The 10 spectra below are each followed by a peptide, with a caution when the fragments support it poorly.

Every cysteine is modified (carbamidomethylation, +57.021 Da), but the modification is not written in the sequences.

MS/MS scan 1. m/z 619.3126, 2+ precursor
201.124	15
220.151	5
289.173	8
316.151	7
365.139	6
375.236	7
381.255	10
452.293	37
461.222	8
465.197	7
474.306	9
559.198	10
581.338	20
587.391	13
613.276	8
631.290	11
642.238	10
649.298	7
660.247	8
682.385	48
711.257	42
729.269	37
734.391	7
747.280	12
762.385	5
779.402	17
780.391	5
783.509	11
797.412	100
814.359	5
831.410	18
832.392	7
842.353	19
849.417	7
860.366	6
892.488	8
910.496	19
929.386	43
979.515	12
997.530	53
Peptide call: SAES[+79.9663]PVLVVTR (probable, 85%) / S[+79.9663]AESPVLVVTR (unlikely, 5%)
Fragment assignments (first sequence): 375.24 = y3, 474.31 = y4, 587.39 = y5, 783.51 = y7

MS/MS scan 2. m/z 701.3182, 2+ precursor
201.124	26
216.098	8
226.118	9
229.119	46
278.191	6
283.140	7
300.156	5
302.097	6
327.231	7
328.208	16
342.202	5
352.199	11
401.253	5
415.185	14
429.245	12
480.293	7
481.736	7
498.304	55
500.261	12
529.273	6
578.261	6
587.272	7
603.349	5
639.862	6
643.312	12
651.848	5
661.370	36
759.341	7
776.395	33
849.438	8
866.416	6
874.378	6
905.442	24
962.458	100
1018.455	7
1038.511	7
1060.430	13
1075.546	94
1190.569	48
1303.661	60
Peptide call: LDLGEDYPS[+79.9663]GKK (confident, 99%)
Fragment assignments: 759.34 = y6, 874.38 = y7, 1060.43 = y9, 587.27 = y10++, 229.12 = b2, 342.20 = b3, 401.25 = y4-H3PO4, 498.30 = y5-H3PO4, 578.26 = y5-H2O, 661.37 = y6-H3PO4, 776.40 = y7-H3PO4, 905.44 = y8-H3PO4, 962.46 = y9-H3PO4, 481.74 = y9-H3PO4++, 1075.55 = y10-H3PO4, 1190.57 = y11-H3PO4, 201.12 = a2, 300.16 = internal-LGE, 302.10 = internal-GED, 415.19 = internal-DLGE

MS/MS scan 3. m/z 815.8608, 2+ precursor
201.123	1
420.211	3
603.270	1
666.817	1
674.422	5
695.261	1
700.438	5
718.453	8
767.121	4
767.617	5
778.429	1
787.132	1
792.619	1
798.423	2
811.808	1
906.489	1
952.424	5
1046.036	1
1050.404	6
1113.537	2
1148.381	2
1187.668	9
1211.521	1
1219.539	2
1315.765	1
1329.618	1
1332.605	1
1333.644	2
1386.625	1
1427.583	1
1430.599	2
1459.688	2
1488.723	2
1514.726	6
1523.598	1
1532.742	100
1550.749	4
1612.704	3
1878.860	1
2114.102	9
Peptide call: TVLGS[+79.9663]RELCDSEGK (probable, 90%)
Fragment assignments: 420.21 = y4, 695.26 = y6, 1430.60 = y12, 201.12 = b2, 1211.52 = b10, 1427.58 = b12, 1219.54 = y11-H3PO4, 1332.61 = y12-H3PO4, 666.82 = y12-H3PO4++, 1113.54 = b10-H3PO4, 1329.62 = b12-H3PO4, 1386.63 = b13-H3PO4

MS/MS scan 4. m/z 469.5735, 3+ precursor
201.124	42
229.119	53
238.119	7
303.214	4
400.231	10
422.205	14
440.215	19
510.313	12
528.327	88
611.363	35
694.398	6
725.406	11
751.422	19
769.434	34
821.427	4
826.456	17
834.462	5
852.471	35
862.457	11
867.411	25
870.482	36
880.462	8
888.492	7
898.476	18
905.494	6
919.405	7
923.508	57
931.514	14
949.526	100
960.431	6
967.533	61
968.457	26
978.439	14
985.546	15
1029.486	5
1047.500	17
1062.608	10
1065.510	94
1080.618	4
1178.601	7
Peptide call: LDIPTGTT[+79.9663]PQRK (confident, 98%)
Fragment assignments: 303.21 = y2, 528.33 = y4, 867.41 = y7, 968.46 = y8, 1065.51 = y9, 1178.60 = y10, 229.12 = b2, 510.31 = y4-H2O, 611.36 = y5-H3PO4, 769.43 = y7-H3PO4, 870.48 = y8-H3PO4, 967.53 = y9-H3PO4, 1047.50 = y9-H2O, 1080.62 = y10-H3PO4, 201.12 = a2

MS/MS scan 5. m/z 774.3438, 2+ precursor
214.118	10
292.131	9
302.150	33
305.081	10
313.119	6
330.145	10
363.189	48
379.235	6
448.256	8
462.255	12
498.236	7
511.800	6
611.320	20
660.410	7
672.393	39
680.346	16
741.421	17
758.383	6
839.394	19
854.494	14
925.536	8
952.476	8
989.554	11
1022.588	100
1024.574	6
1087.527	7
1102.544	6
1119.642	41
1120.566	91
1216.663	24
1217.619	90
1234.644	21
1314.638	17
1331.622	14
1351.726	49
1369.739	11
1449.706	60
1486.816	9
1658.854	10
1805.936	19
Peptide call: YS[+79.9663]PPAIS[+79.9663]PLVSEK (confident, 99%)
Fragment assignments: 363.19 = y3, 462.26 = y4, 672.39 = y6, 839.39 = y7, 952.48 = y8, 1120.57 = y10, 1217.62 = y11, 741.42 = y7-H3PO4, 854.49 = y8-H3PO4, 925.54 = y9-H3PO4, 1022.59 = y10-H3PO4, 511.80 = y10-H3PO4++, 1119.64 = y11-H3PO4, 330.15 = b3-H3PO4, 498.24 = b5-H3PO4, 611.32 = b6-H3PO4, 1087.53 = b10-H3PO4, 379.24 = internal-PPAI

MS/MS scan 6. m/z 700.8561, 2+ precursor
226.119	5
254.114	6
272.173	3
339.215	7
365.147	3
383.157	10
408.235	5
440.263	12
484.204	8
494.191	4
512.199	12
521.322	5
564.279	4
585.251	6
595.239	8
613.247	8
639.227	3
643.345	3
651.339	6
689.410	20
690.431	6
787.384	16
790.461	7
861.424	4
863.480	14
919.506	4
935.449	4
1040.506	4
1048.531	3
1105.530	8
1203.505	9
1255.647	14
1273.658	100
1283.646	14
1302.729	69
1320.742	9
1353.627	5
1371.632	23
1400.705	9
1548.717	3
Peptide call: GGAVERPLT[+79.9663]PAPR (possible, 60%)
Fragment assignments: 272.17 = y2, 440.26 = y4, 863.48 = b9-H3PO4, 1040.51 = b10-H2O, 1400.71 = prec

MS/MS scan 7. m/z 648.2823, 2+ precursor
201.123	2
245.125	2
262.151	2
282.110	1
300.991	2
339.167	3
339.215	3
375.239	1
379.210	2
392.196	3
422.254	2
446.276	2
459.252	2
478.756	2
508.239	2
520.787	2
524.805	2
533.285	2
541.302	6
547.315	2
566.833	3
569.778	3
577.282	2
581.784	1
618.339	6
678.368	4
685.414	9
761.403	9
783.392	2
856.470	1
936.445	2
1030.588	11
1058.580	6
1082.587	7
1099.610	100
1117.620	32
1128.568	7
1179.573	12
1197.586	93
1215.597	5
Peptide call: S[+79.9663]LRT[+79.9663]MTAISR (probable, 90%)
Fragment assignments: 262.15 = y2, 375.24 = y3, 446.28 = y4, 547.32 = y5, 678.37 = y6, 508.24 = y8++, 1128.57 = y9, 245.13 = y2-NH3, 761.40 = y7-H3PO4, 459.25 = y8-H3PO4++, 1030.59 = y9-H3PO4, 339.22 = b3-H3PO4, 936.45 = b8-H3PO4

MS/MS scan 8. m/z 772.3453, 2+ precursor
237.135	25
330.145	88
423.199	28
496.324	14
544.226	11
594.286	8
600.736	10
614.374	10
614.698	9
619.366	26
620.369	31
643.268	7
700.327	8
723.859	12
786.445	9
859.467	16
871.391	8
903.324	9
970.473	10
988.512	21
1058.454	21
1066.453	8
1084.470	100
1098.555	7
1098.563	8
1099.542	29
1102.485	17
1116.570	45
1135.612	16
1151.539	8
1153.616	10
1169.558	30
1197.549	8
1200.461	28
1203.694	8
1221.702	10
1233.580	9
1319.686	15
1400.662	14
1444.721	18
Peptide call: S[+79.9663]PYQEFTDHLVK (probable, 90%)
Fragment assignments: 496.32 = y4, 859.47 = y7, 988.51 = y8, 1116.57 = y9, 1098.56 = y9-H2O, 1099.54 = y9-NH3, 330.15 = b3-H3PO4, 544.23 = b9-H3PO4++

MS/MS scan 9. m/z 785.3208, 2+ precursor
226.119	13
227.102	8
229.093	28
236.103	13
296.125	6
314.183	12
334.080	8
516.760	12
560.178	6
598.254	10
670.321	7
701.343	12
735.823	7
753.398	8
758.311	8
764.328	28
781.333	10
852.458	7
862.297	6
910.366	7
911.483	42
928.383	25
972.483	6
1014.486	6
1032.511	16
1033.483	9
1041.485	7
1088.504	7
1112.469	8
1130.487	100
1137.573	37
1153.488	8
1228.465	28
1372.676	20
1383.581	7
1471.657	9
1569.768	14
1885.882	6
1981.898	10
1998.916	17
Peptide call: GGNLPPVS[+79.9663]PNDS[+79.9663]GAK (possible, 60%)
Fragment assignments: 1228.47 = y11, 229.09 = b3, 670.32 = y7-H3PO4, 1130.49 = y11-H3PO4

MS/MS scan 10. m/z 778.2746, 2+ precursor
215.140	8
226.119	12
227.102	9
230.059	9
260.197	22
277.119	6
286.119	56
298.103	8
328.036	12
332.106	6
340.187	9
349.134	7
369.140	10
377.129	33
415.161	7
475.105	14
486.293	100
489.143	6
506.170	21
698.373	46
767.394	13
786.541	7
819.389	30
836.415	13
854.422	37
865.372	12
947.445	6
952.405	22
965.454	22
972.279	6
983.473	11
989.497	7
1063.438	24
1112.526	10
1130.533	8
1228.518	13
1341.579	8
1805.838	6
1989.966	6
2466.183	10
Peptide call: S[+79.9663]CFESS[+79.9663]PDPELK (confident, 99%)
Fragment assignments: 260.20 = y2, 486.29 = y4, 698.37 = y6, 865.37 = y7, 952.41 = y8, 1228.52 = y10, 328.04 = b2, 475.11 = b3, 767.39 = y7-H3PO4, 854.42 = y8-H3PO4, 983.47 = y9-H3PO4, 1063.44 = y9-H2O, 1130.53 = y10-H3PO4, 230.06 = b2-H3PO4, 377.13 = b3-H3PO4, 506.17 = b4-H3PO4, 972.28 = b8-H3PO4, 227.10 = internal-PE, 277.12 = internal-FE, 340.19 = internal-PEL

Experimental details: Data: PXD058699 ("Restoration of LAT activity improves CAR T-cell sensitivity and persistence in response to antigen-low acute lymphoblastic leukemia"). organism=Homo sapiens. The protein sample was treated with trypsin for digestion. MS instrument: Q Exactive HF-X. The peak lists were processed by MaxQuant, which moves fragments of known charge to their 1+ m/z.